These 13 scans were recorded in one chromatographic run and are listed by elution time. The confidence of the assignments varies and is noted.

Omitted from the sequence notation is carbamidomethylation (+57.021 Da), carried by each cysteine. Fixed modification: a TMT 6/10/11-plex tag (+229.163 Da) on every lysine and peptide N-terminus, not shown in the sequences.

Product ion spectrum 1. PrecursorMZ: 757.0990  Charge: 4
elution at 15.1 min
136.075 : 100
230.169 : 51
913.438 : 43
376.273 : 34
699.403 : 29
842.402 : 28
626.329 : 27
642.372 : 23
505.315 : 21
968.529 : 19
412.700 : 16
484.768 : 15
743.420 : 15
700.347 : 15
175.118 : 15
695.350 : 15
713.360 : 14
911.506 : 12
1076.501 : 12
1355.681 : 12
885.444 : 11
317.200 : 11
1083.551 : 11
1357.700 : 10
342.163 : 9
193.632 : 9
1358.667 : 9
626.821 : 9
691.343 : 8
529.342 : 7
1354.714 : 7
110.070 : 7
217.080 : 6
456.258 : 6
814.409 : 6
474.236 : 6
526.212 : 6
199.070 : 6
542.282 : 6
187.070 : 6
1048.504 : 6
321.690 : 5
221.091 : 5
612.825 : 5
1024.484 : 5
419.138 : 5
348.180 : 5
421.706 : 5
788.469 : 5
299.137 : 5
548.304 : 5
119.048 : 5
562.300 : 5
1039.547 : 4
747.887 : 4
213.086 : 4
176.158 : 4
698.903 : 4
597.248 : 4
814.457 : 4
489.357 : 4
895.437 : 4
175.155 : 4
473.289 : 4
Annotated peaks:
imm H 110.070
imm Y 136.075
int(GE) 187.070
int(SE-H2O) 199.070
int(PD) 213.086
int(SE) 217.080
int(YG) 221.091
cleaved tag 230.169
b_1 317.200
y_3++ 321.690
y_1 376.273
int(TDSD) 419.138
y_6++ 456.258
y_7++ 484.768
y_2 505.315
int(PPDSE) 526.212
y_8++ 542.282
int(PPDSEA) 597.248
b_4 626.329
y_3 642.372
b_5-H2O 695.350
b_5 713.360
y_4 743.420
a_6 814.409
y_5 814.457
b_6 842.402
a_7 885.444
y_6 911.506
b_7 913.438
y_7 968.529
a_8 1048.504
b_8 1076.501
y_8 1083.551
Peptide: SPPDSEAYYGETDSDVDGPATHEK
Conf.: very strong
Elemental formula: C124[13C]8H195N29[15N]2O50
Calculated mass: 3024.3878 Da

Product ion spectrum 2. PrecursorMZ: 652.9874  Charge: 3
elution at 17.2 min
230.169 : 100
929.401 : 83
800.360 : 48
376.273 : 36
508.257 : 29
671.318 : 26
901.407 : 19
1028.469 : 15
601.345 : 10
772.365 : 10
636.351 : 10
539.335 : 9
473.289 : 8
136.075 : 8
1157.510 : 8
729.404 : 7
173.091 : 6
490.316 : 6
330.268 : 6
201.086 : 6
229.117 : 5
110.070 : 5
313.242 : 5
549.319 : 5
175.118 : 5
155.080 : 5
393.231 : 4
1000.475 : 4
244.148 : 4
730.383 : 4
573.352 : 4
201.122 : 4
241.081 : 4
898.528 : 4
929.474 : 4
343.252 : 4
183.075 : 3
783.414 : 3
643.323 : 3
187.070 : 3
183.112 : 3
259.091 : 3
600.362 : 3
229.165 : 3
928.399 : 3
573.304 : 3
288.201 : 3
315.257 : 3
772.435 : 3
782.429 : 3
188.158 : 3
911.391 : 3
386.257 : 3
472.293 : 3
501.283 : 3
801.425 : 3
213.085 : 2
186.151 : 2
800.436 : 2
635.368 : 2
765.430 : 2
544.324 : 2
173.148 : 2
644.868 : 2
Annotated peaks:
imm Y 136.075
int(AE[Dehydrated]-CO) 155.080
int(EA-CO) 173.091
int(AE[Dehydrated]) 183.075
int(EA) 201.086
int(EV-CO) 201.122
int(EV) 229.117
cleaved tag 230.169
int(EE-H2O) 241.081
int(EE) 259.091
y_1 376.273
b_1 393.231
y_2-NH3 473.289
y_2 490.316
b_2 508.257
y_3-NH3 544.324
y_4-H2O 600.362
y_4-NH3 601.345
a_3 643.323
b_3 671.318
y_5 729.404
a_4 772.365
y_6-H2O 782.429
y_6-NH3 783.414
b_4 800.360
y_6 800.436
a_5 901.407
b_5-H2O 911.391
b_5 929.401
y_7 929.474
a_6 1000.475
b_6 1028.469
b_7 1157.510
Peptide: YDYEEVEAE[Dehydrated]GANK
Conf.: strong
Elemental formula: C81[13C]8H131N17[15N]2O30
Calculated mass: 1955.9518 Da

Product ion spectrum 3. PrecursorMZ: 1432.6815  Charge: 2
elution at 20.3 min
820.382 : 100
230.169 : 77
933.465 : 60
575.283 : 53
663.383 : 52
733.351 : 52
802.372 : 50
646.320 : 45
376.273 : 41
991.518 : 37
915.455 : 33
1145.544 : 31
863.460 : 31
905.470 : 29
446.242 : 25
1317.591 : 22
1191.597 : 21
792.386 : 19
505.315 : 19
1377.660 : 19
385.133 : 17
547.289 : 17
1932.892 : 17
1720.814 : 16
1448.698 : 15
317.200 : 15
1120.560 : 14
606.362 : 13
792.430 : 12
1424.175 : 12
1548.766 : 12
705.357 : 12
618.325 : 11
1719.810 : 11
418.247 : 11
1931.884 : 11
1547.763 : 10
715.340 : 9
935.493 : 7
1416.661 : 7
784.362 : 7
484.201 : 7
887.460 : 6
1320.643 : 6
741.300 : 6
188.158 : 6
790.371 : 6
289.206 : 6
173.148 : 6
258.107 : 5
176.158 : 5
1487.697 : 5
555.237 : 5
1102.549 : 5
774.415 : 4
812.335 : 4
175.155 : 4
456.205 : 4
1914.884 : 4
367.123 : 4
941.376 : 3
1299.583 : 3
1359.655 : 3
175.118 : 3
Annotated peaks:
cleaved tag 230.169
int(AGE) 258.107
a_1 289.206
b_1 317.200
y_1 376.273
int(PN[Deamidated]GD) 385.133
a_2 418.247
b_2 446.242
int(PN[Deamidated]GDV) 484.201
y_2 505.315
a_3 547.289
int(PN[Deamidated]GDVA) 555.237
b_3 575.283
y_3 606.362
a_4 618.325
b_4 646.320
y_4 663.383
a_5 705.357
b_5-H2O 715.340
b_5 733.351
y_5-H2O 774.415
a_6 792.386
y_5 792.430
b_6-H2O 802.372
b_6 820.382
y_6 863.460
a_7 905.470
b_7-H2O 915.455
b_7 933.465
y_8 991.518
y_9-H2O 1102.549
y_9 1120.560
b_9 1145.544
y_10 1191.597
b_11-H2O 1299.583
b_11 1317.591
y_11 1320.643
y_12-H2O 1359.655
y_12 1377.660
b_12 1416.661
precursor-NH3++ 1424.175
y_13 1448.698
b_13 1487.697
y_14 1547.763
y_14 isotope 1548.766
y_16 1719.810
y_16 isotope 1720.814
y_18 1931.884
y_18 isotope 1932.892
Peptide: SEEASSLPN[Deamidated]GDVAGEAEGAAEGTEK
Conf.: strong
Elemental formula: C112[13C]8H192N28[15N]2O50
Calculated mass: 2863.3613 Da

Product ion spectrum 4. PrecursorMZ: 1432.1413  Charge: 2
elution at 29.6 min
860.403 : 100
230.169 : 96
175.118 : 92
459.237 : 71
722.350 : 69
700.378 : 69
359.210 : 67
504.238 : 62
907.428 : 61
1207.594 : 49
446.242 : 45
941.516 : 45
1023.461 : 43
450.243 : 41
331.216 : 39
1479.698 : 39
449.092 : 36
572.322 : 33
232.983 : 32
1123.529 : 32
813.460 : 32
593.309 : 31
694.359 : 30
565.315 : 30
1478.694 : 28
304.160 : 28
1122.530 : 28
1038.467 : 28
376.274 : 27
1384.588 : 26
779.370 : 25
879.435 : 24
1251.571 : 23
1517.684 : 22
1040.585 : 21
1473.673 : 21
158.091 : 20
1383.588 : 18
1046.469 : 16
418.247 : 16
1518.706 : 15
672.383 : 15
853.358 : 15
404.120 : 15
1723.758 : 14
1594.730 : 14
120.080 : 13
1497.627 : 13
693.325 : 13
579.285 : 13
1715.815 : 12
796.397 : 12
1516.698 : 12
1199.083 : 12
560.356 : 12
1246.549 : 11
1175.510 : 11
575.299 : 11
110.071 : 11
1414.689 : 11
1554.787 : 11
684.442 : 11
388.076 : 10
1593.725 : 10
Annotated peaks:
imm F 120.080
y_1-NH3 158.091
y_1 175.118
cleaved tag 230.169
a_1 331.216
b_1 359.210
int(CNE) 404.120
a_2 418.247
b_2 446.242
y_4 450.243
a_3 565.315
b_3-H2O 575.299
y_5 579.285
b_3 593.309
y_6 693.325
a_4 694.359
b_4 722.350
b_5 779.370
y_7 853.358
a_6 879.435
b_6 907.428
y_9 1023.461
b_7 1038.467
y_10 1122.530
y_10 isotope 1123.529
y_11 1251.571
b_10 1383.588
b_10 isotope 1384.588
y_13 1478.694
y_13 isotope 1479.698
b_11 1497.627
y_14 1593.725
y_14 isotope 1594.730
Peptide: ESFEGQMTEDNIEVGICNEAGFR selected as M+2
Conf.: very strong
Elemental formula: C117[13C]4H186N31[15N]O44S2
Calculated mass: 2860.2847 Da

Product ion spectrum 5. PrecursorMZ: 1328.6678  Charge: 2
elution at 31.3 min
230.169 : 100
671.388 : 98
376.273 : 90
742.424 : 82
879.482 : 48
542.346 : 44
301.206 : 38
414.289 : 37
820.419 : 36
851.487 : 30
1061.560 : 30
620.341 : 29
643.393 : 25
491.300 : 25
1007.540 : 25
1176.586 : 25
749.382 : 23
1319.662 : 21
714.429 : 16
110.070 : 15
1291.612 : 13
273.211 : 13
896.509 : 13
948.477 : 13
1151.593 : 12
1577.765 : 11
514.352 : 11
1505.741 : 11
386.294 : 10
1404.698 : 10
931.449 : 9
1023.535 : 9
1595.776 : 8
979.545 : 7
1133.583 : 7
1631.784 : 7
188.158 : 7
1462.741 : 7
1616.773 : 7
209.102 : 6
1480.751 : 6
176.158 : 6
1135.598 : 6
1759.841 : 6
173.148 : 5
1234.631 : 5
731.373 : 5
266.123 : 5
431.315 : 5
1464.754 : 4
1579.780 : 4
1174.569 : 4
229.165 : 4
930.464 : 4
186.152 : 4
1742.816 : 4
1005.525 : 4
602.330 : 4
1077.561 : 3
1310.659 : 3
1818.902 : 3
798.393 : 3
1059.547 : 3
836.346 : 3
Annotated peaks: no assignments
Peptide: not identified

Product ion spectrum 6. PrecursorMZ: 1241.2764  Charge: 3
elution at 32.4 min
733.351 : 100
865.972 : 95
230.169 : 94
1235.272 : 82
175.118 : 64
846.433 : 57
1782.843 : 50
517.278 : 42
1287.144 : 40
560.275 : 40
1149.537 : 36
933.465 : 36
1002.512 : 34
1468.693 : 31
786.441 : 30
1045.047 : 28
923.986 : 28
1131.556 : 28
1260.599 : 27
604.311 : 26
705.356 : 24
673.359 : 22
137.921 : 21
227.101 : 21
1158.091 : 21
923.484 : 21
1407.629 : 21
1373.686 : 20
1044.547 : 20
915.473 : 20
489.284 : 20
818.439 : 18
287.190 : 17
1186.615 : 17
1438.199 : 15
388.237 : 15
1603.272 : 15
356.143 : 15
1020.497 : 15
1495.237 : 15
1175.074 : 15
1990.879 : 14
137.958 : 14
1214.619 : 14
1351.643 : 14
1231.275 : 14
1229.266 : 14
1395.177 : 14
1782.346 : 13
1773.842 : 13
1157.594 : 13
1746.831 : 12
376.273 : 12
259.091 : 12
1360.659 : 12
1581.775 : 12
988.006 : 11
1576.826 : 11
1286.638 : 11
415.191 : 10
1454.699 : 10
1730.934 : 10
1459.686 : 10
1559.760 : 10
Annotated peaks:
y_1 175.118
int(PE) 227.101
cleaved tag 230.169
int(EE) 259.091
b_1 287.190
b_2 388.237
y_3-NH3 415.191
a_3 489.284
b_3 517.278
y_5 560.275
b_4 604.311
y_6 673.359
a_5 705.356
b_5 733.351
y_7 786.441
a_6 818.439
b_6 846.433
y_13++ 865.972
y_14++ 923.484
y_14++ isotope 923.986
b_7 933.465
y_15++ 988.006
y_9 1002.512
b_8 1020.497
y_16++ 1044.547
y_16++ isotope 1045.047
y_10 1131.556
b_9 1149.537
y_18++ 1157.594
y_18++ isotope 1158.091
y_20++ 1214.619
precursor-NH3+++ 1235.272
y_11 1260.599
y_22++ 1286.638
y_22++ isotope 1287.144
b_22-NH3++ 1351.643
y_12 1373.686
b_13 1407.629
y_25++ 1438.199
b_24-NH3++ 1459.686
y_13 1730.934
b_30++ 1773.842
b_18 1990.879
Peptide: GTESEISSEGSGGPELEDKLEESEILGAQER selected as M+1
Conf.: very strong
Elemental formula: C149[13C]8H256N38[15N]2O63
Calculated mass: 3719.8267 Da

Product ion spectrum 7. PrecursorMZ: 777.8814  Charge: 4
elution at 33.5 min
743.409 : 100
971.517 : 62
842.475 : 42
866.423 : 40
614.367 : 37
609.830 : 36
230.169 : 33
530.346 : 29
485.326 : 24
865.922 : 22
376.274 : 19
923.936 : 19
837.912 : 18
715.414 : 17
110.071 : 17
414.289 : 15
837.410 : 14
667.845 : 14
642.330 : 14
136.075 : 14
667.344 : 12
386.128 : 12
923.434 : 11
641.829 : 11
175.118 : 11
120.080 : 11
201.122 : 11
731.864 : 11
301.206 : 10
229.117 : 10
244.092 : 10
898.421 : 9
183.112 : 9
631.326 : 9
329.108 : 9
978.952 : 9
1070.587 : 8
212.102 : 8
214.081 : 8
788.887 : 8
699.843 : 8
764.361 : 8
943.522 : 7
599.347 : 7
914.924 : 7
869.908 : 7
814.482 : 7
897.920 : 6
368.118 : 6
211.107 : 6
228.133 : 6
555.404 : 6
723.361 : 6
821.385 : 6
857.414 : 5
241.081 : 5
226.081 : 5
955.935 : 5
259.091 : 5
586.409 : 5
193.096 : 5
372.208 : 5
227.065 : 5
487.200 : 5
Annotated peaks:
imm F 120.080
int(EV-CO) 201.122
int(EV-H2O) 211.107
int(PN) 212.102
int(VQ) 228.133
int(EV) 229.117
cleaved tag 230.169
int(EE-H2O) 241.081
int(QD) 244.092
int(EE) 259.091
b_1 301.206
y_1 376.274
b_2 414.289
b_3 485.326
int(EEVE) 487.200
y_3 530.346
y_9-CH4SO++ 609.830
b_4 614.367
y_9++ 641.829
y_9++ isotope 642.330
a_5 715.414
b_5 743.409
a_6 814.482
b_6 842.475
y_14-CH4SO++ 865.922
y_14-CH4SO++ isotope 866.423
y_14++ 897.920
y_14++ isotope 898.421
a_7 943.522
b_7 971.517
b_8 1070.587
Peptide: ALAEEVEVQDGPNEDGNMFM[Oxidation]RPGK selected as M+1
Conf.: weak
Not ruled out: ALAEEVEVQDGPNEDGNM[Oxidation]FMRPGK selected as M+1, weak
Same sequence; the site is what is uncertain.

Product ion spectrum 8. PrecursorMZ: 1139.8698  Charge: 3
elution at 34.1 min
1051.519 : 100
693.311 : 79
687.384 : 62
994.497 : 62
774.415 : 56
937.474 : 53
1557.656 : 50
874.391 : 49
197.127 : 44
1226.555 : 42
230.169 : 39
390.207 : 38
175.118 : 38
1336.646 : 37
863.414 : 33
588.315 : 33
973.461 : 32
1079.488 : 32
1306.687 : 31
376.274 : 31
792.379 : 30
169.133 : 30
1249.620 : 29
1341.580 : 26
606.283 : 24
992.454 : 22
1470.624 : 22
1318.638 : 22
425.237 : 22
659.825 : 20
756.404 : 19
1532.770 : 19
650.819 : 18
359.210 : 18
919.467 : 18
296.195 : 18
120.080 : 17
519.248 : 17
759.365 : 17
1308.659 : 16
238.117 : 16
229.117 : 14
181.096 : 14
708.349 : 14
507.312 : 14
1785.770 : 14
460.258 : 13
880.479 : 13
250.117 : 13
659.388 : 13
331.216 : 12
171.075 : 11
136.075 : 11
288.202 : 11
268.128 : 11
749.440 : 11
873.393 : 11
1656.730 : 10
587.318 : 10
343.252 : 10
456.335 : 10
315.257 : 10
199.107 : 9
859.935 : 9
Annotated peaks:
imm F 120.080
imm Y 136.075
int(PV-CO) 169.133
y_1 175.118
int(PT-H2O) 181.096
int(PV) 197.127
int(PT) 199.107
int(VE) 229.117
cleaved tag 230.169
int(PVV) 296.195
b_1 331.216
y_4 390.207
int(PVVE) 425.237
b_2 460.258
y_5 519.248
b_3 588.315
y_6 606.283
a_4 659.388
b_4 687.384
y_7 693.311
b_5-H2O 756.404
b_5 774.415
y_8 792.379
y_9 863.414
b_6-H2O 919.467
b_6 937.474
y_10 992.454
b_7 994.497
b_8 1051.519
y_11 1079.488
y_12 1226.555
b_10 1249.620
a_11 1308.659
b_11-H2O 1318.638
b_11 1336.646
y_13 1341.580
y_14 1470.624
b_13 1532.770
y_15 1557.656
y_16 1656.730
y_17 1785.770
Peptide: TEQVSYGGPTSPVVEVSEDFSEAVSSEGASR selected as M+1
Conf.: very strong
Elemental formula: C142[13C]4H227N36[15N]O57
Calculated mass: 3415.6106 Da

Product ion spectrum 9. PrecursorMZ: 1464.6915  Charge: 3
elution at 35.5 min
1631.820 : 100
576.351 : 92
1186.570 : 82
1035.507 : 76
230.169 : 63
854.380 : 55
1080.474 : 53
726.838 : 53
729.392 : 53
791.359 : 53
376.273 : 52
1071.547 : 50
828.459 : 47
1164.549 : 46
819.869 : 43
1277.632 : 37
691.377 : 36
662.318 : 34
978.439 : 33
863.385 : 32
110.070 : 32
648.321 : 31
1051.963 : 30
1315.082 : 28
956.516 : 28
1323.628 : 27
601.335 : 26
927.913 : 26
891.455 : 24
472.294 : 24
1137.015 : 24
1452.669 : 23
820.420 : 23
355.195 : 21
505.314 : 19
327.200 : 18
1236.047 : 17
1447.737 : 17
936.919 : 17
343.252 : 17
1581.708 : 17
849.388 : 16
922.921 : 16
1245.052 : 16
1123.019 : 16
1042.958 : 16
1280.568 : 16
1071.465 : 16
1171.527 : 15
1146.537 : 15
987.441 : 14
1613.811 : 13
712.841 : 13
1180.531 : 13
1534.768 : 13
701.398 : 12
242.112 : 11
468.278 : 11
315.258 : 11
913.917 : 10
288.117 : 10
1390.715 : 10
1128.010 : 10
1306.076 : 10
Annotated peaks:
imm H 110.070
cleaved tag 230.169
int(PSG) 242.112
int(TEG) 288.117
a_1 315.258
b_1 343.252
int(LPSG) 355.195
y_1 376.273
int(PSGLL) 468.278
b_2 472.294
y_2 505.314
y_3 576.351
b_3 601.335
b_9++ 662.318
y_4 691.377
a_4 701.398
b_10++ 726.838
b_4 729.392
b_11++ 791.359
b_12++ 819.869
y_5 820.420
b_5 828.459
b_13-H2O++ 854.380
b_13++ 863.385
y_6 891.455
b_14-H2O++ 927.913
b_14++ 936.919
b_6 956.516
b_15-H2O++ 978.439
b_15++ 987.441
y_8 1035.507
b_16-H2O++ 1042.958
b_16++ 1051.963
b_17-H2O++ 1071.465
b_7 1071.547
b_17++ 1080.474
b_18-H2O++ 1128.010
b_18++ 1137.015
y_9-H2O 1146.537
y_9 1164.549
b_19-H2O++ 1171.527
b_19++ 1180.531
b_8 1186.570
b_20-H2O++ 1236.047
b_20++ 1245.052
y_10 1277.632
b_21++ 1280.568
b_22-H2O++ 1315.082
b_9 1323.628
y_11 1390.715
y_12 1447.737
b_10 1452.669
y_13 1534.768
b_11 1581.708
y_14-H2O 1613.811
y_14 1631.820
Peptide: LEEQVQDDHEEGSFTEGLSEASLPSGLLEGSAEDAEK selected as M+1
Conf.: very strong
Elemental formula: C180[13C]8H294N44[15N]2O74
Calculated mass: 4390.0866 Da

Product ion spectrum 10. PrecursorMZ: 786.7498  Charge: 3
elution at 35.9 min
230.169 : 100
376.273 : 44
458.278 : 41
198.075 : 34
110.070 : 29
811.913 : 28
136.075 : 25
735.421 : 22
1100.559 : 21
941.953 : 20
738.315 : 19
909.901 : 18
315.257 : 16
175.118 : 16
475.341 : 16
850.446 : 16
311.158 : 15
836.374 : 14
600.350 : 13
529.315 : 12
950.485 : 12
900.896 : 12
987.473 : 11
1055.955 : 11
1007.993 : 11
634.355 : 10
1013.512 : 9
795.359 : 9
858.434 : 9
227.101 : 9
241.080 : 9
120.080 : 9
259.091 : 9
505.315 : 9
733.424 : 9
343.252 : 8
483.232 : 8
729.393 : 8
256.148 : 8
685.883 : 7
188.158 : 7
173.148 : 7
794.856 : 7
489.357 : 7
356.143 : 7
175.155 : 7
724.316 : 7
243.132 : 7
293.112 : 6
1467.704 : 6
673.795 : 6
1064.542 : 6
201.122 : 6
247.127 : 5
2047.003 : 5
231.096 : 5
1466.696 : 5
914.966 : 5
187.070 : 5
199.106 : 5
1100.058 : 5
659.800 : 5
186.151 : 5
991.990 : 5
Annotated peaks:
imm Y 136.075
cleaved tag 230.169
a_1 315.257
b_1 343.252
y_1 376.273
b_2 458.278
y_2 475.341
b_3 529.315
b_4 600.350
y_7++ 685.883
b_5 729.393
y_4 735.421
b_10++ 811.913
y_5 850.446
b_6 858.434
y_11++ 914.966
b_12++ 941.953
y_12++ 950.485
b_7 987.473
y_13++ 1007.993
y_6 1013.512
Peptide: IDAAEEEKYDMEVK selected as M+1
Conf.: very strong
Elemental formula: C95[13C]12H172N19[15N]3O34S
Calculated mass: 2356.2441 Da

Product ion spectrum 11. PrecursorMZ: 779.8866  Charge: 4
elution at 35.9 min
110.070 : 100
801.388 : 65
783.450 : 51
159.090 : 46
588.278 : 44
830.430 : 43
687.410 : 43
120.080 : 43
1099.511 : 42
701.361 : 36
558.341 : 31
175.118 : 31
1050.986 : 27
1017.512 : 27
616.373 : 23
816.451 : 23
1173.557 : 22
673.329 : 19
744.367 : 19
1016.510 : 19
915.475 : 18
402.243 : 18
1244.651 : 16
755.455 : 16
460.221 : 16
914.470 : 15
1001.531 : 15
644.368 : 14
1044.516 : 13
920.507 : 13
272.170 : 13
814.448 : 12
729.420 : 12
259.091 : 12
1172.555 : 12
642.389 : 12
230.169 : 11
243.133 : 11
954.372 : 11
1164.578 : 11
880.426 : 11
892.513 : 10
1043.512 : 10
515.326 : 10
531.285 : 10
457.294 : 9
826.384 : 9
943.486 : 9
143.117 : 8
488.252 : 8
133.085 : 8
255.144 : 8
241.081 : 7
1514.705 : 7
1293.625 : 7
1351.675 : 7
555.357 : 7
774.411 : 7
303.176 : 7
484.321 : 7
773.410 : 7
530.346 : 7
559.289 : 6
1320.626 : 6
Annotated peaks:
imm H 110.070
imm F 120.080
y_1 175.118
cleaved tag 230.169
y_3 402.243
b_2 460.221
y_4 515.326
y_10++ 559.289
b_3 588.278
y_5 616.373
y_6 687.410
b_4 701.361
b_5 814.448
b_12++ 826.384
b_6 943.486
y_12 1351.675
b_11 1514.705
Peptide: DDQILEENDNVHISFEDSVATLQVR selected as M+1
Conf.: very strong
Elemental formula: C130[13C]4H212N35[15N]O49
Calculated mass: 3114.5308 Da

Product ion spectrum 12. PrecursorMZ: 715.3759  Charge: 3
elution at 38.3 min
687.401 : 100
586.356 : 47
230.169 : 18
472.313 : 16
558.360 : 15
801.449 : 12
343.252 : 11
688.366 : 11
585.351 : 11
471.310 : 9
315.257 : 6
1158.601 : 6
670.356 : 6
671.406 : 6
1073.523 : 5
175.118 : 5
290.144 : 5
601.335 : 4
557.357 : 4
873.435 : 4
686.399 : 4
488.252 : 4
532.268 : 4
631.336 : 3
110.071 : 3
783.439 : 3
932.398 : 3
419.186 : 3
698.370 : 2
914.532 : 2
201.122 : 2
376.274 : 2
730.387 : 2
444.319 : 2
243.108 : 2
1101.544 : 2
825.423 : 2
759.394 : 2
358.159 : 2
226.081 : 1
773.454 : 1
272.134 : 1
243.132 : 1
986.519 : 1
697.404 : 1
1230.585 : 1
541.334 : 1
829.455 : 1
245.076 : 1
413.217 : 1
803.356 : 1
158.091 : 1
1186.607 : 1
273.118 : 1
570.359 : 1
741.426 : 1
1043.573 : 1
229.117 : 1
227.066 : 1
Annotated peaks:
y_1-NH3 158.091
y_1 175.118
cleaved tag 230.169
y_2-H2O 272.134
y_2-NH3 273.118
y_2 290.144
int(LED) 358.159
y_3 419.186
b_2 488.252
y_4 532.268
b_3 601.335
y_5 631.336
b_4-H2O 670.356
b_4 688.366
y_6 759.394
a_5 773.454
b_5-H2O 783.439
b_5 801.449
y_7 873.435
b_6 914.532
y_8 986.519
b_7 1043.573
y_9 1101.544
b_8 1158.601
y_10 1230.585
Peptide: EEISLLEDLNQVIEN[Deamidated]R
Conf.: very strong
Elemental formula: C89[13C]4H155N22[15N]O34
Calculated mass: 2143.1211 Da

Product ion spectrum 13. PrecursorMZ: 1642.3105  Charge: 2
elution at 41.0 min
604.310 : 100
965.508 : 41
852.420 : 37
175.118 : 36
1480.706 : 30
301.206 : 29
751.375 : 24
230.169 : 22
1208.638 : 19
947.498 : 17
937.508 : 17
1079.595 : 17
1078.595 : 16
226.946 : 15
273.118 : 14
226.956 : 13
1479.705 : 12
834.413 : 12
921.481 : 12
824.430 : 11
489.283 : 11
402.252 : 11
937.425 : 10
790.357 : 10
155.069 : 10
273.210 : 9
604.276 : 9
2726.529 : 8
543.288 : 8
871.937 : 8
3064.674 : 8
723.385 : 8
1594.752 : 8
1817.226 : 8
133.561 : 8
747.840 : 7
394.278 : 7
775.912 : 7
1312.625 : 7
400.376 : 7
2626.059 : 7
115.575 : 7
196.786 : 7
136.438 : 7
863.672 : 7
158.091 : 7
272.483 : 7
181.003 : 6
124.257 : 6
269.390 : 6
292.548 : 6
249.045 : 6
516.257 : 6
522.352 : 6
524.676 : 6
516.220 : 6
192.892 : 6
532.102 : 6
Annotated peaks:
y_1-NH3 158.091
y_1 175.118
cleaved tag 230.169
y_2-NH3 273.118
a_1 273.210
b_1 301.206
b_2 402.252
b_3 489.283
y_4-NH3 516.220
int(PAFNL) 543.288
y_5 604.276
b_4 604.310
a_5 723.385
b_5 751.375
y_6 790.357
a_6 824.430
b_6-H2O 834.413
b_6 852.420
y_7 937.425
a_7 937.508
b_7-H2O 947.498
b_7 965.508
b_8 1078.595
b_8 isotope 1079.595
y_12 1479.705
Peptide: ATSDFTLLELNNAANPAFNLFWAGWDR
Conf.: very strong
Elemental formula: C149[13C]4H220N37[15N]O43
Calculated mass: 3282.6301 Da

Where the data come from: They suggest casein labelled with tandem mass tags (TMT) and measured in four runs, possibly as a method or standard test. The sample was digested using trypsin. Dissociation method: HCD.